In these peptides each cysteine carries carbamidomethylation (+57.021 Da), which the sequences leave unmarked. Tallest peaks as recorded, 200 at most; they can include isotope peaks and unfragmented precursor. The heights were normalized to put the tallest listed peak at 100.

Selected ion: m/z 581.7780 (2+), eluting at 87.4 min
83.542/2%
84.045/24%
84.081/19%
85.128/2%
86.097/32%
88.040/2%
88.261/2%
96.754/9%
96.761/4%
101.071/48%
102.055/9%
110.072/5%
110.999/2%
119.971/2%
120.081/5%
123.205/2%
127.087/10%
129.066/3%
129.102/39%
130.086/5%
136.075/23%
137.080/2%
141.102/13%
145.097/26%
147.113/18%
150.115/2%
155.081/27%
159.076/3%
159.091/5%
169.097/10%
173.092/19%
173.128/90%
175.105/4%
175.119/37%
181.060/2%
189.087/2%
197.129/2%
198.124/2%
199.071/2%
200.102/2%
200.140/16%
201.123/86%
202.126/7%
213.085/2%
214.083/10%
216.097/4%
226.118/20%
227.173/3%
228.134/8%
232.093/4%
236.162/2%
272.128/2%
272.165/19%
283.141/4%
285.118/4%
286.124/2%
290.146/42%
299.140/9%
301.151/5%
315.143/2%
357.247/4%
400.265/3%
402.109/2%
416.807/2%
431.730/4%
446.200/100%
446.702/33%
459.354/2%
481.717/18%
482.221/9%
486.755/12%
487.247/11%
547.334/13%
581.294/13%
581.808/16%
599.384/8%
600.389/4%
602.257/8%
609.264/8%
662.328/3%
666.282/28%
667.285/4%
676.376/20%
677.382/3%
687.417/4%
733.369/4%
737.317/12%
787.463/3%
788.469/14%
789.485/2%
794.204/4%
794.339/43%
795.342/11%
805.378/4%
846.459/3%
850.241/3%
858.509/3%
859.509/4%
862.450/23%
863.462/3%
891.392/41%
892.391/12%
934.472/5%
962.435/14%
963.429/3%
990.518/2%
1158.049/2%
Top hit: TVAPGAGGFDDR
Match probability: 0.99
Modified residues: none
Chemical formula: C49H75N15O18
Theoretical neutral mass: 1161.5415 Da
Precursor error: -0.0 ppm
Intensity explained: 56%
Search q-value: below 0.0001
Protein match: Coatomer subunit alpha (TRIADDRAFT_24616, B3RTT6)
Residues: 171-182
Order not fixed by the main ion series: T1-V2, G8-D10
Ion assignments: 88.040 imm(D); 101.071 GA-CO internal; 120.081 imm(F); 127.087 PG-CO internal; 129.066 GA internal; 141.102 AP-CO internal; 155.081 PG internal; 169.097 AP internal; 173.128 a2; 175.119 y1; 201.123 b2; 202.126 b2 M+1; 226.118 APG internal; 283.141 PGAG internal; 290.146 y2; 446.200 y9++; 446.702 y9++ M+1; 481.717 y10++; 482.221 y10++ M+1; 609.264 y5; 666.282 y6; 667.285 y6 M+1; 737.317 y7; 794.339 y8; 795.342 y8 M+1; 891.392 y9; 892.391 y9 M+1; 962.435 y10

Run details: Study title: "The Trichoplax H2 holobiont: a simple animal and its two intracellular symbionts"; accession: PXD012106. The origin of the sample is Trichoplax sp. H2. Experimental condition: material: whole animals. Peptides were produced with trypsin as the protease. The peptide ions were fragmented by HCD; the mass spectrometer was Q Exactive.